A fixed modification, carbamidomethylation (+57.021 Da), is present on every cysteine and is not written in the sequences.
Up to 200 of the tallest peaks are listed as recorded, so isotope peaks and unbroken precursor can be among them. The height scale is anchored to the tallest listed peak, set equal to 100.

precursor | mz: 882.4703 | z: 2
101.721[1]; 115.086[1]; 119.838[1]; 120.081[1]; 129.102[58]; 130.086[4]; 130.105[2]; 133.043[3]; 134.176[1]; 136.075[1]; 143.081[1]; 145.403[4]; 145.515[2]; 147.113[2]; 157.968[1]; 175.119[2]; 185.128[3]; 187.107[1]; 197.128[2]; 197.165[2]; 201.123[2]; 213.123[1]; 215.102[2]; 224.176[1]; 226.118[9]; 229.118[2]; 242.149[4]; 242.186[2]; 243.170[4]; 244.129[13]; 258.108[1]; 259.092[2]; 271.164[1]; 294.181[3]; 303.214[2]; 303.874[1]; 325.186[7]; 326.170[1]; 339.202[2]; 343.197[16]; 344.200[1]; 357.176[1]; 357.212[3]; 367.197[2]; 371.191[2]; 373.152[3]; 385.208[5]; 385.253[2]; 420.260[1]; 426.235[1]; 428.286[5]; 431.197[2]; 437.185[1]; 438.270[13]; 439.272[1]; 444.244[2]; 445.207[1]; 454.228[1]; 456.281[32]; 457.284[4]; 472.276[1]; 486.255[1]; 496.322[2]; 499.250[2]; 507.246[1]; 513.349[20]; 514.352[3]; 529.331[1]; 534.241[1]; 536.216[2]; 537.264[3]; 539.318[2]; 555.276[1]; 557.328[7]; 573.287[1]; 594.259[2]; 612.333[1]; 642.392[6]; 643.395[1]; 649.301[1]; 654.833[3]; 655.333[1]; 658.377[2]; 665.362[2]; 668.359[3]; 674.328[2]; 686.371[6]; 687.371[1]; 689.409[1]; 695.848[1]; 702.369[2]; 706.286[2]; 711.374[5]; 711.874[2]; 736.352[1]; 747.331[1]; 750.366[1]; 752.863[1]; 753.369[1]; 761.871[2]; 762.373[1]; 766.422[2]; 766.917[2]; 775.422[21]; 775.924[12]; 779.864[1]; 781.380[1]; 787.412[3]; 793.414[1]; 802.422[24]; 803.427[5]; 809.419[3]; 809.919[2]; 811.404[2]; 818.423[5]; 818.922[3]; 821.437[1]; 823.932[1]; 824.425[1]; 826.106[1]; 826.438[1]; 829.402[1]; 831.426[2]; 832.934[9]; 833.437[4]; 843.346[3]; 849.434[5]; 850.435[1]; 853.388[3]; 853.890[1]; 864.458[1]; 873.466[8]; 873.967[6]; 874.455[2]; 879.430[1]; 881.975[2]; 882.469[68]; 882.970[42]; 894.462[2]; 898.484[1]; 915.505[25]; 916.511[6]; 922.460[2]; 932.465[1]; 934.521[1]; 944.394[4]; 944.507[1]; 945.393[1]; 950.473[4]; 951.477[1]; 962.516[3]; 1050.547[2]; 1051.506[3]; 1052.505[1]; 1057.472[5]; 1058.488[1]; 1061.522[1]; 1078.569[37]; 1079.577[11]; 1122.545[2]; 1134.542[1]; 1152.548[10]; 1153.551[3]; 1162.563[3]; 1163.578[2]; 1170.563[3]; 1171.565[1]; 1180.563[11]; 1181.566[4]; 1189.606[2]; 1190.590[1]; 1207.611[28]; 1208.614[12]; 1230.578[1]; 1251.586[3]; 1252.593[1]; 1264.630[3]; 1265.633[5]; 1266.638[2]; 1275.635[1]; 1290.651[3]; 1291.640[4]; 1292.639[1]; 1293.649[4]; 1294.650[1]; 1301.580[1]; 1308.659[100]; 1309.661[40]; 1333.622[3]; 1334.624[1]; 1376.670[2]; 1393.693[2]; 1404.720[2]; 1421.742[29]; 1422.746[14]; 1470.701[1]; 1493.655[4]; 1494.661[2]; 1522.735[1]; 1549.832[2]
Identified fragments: 147.113 [y1]; 303.214 [y2]; 513.349 [y4]; 642.392 [y5]; 802.422 [y6]; 915.505 [y7]; 1078.569 [y8]; 1207.611 [y9]; 1308.659 [y10]; 654.833 [y10(2+)]; 1421.742 [y11]; 711.374 [y11(2+)]; 1549.832 [y12]; 775.422 [y12(2+)]; 832.934 [y13(2+)]; 215.102 [b2]; 343.197 [b3]; 456.281 [b4]; 557.328 [b5]; 686.371 [b6]; 849.434 [b7]; 962.516 [b8]; 1122.545 [b9]; 1251.586 [b10]; 809.419 [b13(2+)]; 129.102 [y1-18]; 130.086 [y1-17]; 496.322 [y4-17]; 898.484 [y7-17]; 1189.606 [y9-18]; 1190.590 [y9-17]; 1290.651 [y10-18]; 1291.640 [y10-17]; 1404.720 [y11-17]; 702.369 [y11-18(2+)]; 766.422 [y12-18(2+)]; 823.932 [y13-18(2+)]; 824.425 [y13-17(2+)]; 325.186 [b3-18]; 326.170 [b3-17]; 438.270 [b4-18]; 539.318 [b5-18]; 668.359 [b6-18]; 831.426 [b7-18]; 944.507 [b8-18]; 187.107 [a2]; 428.286 [a4]; 529.331 [a5]; 658.377 [a6]; 821.437 [a7]; 934.521 [a8]; 873.466 [prec-18(2+)]; 882.469 [prec(2+)]; 242.186 [internal KI]; 244.129 [internal DK]; 357.212 [internal DKI]; 437.185 [internal YLC]; 472.276 [internal KITE]; 507.246 [internal ITEY]; 133.043 [imm(C(cam))]; 136.075 [imm(Y)]; 130.105 [y1-18 13C]; 344.200 [b3 13C]; 439.272 [b4-18 13C]; 457.284 [b4 13C]; 514.352 [y4 13C]; 643.395 [y5 13C]; 655.333 [y10(2+) 13C]; 687.371 [b6 13C]; 711.874 [y11(2+) 13C]; 766.917 [y12-18(2+) 13C]; 775.924 [y12(2+) 13C]; 803.427 [y6 13C]; 809.919 [b13(2+) 13C]; 833.437 [y13(2+) 13C]; 850.435 [b7 13C]; 873.967 [prec-18(2+) 13C]; 882.970 [prec(2+) 13C]; 916.511 [y7 13C]; 1079.577 [y8 13C]; 1208.614 [y9 13C]; 1252.593 [b10 13C]; 1292.639 [y10-17 13C]; 1309.661 [y10 13C]; 1422.746 [y11 13C]
Candidates, best first:
1. VDKITEYLCEPLRK | 0.99
Calculated mass: 1762.9288 Da | Precursor mass error: -1.5 ppm | Matched intensity: 77% | Cleavages seen: 12 of 13

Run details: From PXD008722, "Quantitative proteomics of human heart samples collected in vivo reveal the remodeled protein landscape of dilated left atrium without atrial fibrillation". The sample analysed here came from Homo sapiens. Experimental condition: material: right atrium biopsy; clinical group: mitral valve regurgitation; fraction: 2. Enzymatic digestion was performed using trypsin. The mass spectrometer used was Q Exactive, with HCD as the fragmentation method.